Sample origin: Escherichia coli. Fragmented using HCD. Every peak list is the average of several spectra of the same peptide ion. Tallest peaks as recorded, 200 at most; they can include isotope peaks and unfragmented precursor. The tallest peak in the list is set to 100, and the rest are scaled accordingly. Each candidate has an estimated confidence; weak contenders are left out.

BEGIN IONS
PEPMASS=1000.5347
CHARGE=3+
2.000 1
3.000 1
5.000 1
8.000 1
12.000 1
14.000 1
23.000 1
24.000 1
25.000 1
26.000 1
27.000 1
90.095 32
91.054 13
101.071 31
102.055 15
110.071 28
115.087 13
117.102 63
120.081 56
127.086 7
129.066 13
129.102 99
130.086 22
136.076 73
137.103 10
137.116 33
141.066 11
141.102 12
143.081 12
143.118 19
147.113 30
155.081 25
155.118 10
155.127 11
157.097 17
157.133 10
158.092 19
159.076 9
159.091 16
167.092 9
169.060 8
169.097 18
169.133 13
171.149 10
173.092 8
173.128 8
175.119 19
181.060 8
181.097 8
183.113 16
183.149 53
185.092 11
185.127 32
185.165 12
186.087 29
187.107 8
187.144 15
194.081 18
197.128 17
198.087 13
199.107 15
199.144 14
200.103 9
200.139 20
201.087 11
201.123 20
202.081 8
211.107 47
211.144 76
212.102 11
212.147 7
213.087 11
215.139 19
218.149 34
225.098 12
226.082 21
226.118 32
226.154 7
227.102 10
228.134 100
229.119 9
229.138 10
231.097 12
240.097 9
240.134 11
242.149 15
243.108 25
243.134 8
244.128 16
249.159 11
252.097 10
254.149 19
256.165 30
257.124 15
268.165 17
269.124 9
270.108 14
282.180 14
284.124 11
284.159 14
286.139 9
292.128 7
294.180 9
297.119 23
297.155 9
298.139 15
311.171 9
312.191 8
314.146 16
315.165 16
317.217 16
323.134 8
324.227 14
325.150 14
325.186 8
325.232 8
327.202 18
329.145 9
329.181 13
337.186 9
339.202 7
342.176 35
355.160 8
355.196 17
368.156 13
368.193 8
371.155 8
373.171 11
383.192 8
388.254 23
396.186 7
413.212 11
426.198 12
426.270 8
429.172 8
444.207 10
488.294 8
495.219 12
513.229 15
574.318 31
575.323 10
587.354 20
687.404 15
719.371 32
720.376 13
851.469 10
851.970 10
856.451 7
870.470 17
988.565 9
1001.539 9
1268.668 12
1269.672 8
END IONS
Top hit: VQN(+0.98)AAGDIVSLRDVIESDKSTLLGEAVAK (prob. 85%)
Mods: deamidation on N3 | Backbone bonds with an ion: 8 of 28 | Protein match: Mannose-6-phosphate isomerase (manA, P00946) | Organism: Escherichia coli | Residues whose order the peaks leave open: V1-Q2, N3-K19, S20-L22, G24-E25
Peaks accounted for:
  101.071 immonium Q
  102.055 immonium E
  129.102 y1-H2O
  130.086 y1-NH3
  147.113 y1
  200.139 a2
  201.123 y2-NH3
  211.107 b2-NH3
  218.149 y2
  228.134 b2
  229.138 b2 M+1
  315.165 a3
  317.217 y3
  325.150 b3-H2O
  388.254 y4
  396.186 b4-H2O
  574.318 y6
  575.323 y6 M+1
  687.404 y7
  988.565 y10